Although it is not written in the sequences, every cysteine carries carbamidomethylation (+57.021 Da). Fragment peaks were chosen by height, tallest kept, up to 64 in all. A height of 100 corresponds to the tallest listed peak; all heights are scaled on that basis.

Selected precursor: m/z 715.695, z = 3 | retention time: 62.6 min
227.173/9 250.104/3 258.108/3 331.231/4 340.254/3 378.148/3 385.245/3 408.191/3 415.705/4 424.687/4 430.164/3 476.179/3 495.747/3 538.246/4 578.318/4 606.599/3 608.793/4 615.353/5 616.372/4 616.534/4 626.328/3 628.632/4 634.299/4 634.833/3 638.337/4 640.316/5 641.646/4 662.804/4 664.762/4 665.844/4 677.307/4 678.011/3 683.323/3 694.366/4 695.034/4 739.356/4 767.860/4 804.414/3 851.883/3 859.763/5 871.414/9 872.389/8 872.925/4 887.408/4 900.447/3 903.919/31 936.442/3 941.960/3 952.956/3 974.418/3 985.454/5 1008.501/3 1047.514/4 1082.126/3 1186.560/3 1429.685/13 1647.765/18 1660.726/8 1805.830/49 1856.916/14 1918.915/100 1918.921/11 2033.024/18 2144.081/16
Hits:
- LLLSANGYHEIGM[+15.9949]DHFALK - 0.90
Theoretical neutral mass: 2144.0725 Da; Share of listed intensity explained: 41%; Bond coverage: 7 of 18; Source protein: Coproporphyrinogen-III oxidase (SAMN05444388_105287, A0A1M5PB90); Protein positions: 276-294; Organism: Flavobacterium johnsoniae; Observed mass: 2144.063 Da
Peak annotations: 331.231: y3 +ALK, 615.353: y5 +HF, 1047.514: y9, 1647.765: y14, 1805.830: y16 +SA, 1918.915: y17 +L, 227.173: b2 +LL, 340.254: b3 +L, 634.833: b12^2, 626.328: b12-NH3^2

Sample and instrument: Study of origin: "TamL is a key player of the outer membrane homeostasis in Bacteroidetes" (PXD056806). The sample was obtained from Flavobacterium johnsoniae. The sample: medium: CYE medium. Digestion protease: trypsin. Acquisition instrument: timsTOF Pro.